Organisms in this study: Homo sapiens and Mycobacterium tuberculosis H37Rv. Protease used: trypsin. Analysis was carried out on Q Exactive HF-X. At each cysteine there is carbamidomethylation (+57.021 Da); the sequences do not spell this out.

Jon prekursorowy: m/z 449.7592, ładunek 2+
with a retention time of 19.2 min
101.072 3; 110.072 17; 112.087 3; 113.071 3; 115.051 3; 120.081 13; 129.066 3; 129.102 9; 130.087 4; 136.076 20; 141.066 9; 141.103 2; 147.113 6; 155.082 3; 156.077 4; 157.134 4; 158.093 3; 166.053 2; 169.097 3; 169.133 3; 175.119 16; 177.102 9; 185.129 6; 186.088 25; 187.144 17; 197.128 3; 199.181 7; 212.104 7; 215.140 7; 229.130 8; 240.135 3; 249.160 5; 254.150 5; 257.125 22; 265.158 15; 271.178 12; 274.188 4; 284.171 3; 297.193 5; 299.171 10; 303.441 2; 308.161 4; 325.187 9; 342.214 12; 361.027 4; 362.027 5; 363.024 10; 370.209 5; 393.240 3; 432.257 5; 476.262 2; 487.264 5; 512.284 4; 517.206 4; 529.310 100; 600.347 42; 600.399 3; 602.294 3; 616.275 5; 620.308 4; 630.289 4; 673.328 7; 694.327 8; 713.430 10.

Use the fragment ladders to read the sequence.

Precursor: m/z 449.7592; charge: 2+; neutral mass: 897.504 Da.

y ions: C-terminus first, starting mass water plus a proton (19.018):
y1 175.119: +156.101 = R
y2 274.188: +99.069 = V
y4 432.257: +158.069 = a gap that may be A + S, or G + T (this step gives no order)
y5 529.310: +97.053 = P
y6 600.347: +71.037 = A
y7 713.430: +113.083 = L/I
Final y -> MH+: 185.08 = a gap that may be A + N, or G + Q (this step gives no order)

The b series goes from the N-terminus, and its starting value is a proton (1.007):
b? 115.051: +114.044 = maybe N, or G + G
b? 186.088: +71.037 = A
b? 299.171: +113.083 = L/I
b? 370.209: +71.038 = A

The steps fix [114.044]ALAP[158.069]VR, where a mass stands for residues that they leave open. Read L as L or I.

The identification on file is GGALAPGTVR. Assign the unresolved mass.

114.044 Da is GG, whose residues add up to 114.043.
158.069 Da is GT, whose residues add up to 158.069.
Whole peptide: calculated 897.503 Da, measured 897.504.

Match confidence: 0.99
Interpreted peaks:
internal-GA-CO: 101.072
immonium R-NH3: 112.087
b2: 115.051
internal-GA: 129.066
internal-AP-CO: 141.103
internal-PG: 155.082
internal-AL-CO: 157.134
a3: 158.093
internal-AP: 169.097
y1: 175.119
internal-AL: 185.129
b3: 186.088
y5++: 265.158
a4: 271.178
y2: 274.188
b4: 299.171
a5: 342.214
b5: 370.209
y4: 432.257
y5-NH3: 512.284
y5: 529.310
y6: 600.347
y7: 713.430